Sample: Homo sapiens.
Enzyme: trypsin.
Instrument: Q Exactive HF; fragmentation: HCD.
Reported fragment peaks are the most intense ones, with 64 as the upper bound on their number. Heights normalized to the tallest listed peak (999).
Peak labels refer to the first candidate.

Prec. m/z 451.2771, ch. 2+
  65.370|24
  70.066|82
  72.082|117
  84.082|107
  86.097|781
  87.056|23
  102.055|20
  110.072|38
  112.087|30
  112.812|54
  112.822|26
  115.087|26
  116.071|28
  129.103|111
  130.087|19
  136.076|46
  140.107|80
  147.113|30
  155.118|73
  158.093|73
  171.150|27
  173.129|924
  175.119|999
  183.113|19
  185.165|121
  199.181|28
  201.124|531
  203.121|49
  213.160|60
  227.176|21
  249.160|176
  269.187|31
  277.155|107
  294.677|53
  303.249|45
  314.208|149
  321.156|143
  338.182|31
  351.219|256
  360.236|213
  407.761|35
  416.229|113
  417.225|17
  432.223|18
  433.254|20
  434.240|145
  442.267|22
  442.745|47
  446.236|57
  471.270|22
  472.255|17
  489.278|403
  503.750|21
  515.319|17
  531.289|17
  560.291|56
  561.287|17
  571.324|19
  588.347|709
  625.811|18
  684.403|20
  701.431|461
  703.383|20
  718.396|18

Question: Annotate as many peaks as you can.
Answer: 72.08 immonium V, 84.08 immonium K-NH3, 86.10 immonium L/I, 102.06 immonium E, 112.09 immonium R-NH3, 158.09 y1-NH3+, 173.13 a2+, 175.12 y1+, 183.11 b2-H2O+, 185.17 int(IV-CO), 199.18 int(LI-CO), 201.12 b2+, 213.16 int(IV), 227.18 int(LI), 294.68 y5++, 314.21 b3+, 351.22 y6++, 360.24 y3+, 407.76 y7++, 442.27 parent-H2O++, 471.27 y4-H2O+, 472.26 y4-NH3+, 489.28 y4+, 571.32 y5-NH3+, 588.35 y5+, 684.40 y6-NH3+, 701.43 y6+

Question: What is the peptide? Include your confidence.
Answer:
1. SLIVEGKR (99%)

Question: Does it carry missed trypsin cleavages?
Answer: The count is 1, after K7.

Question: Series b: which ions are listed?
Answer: b2 and b3.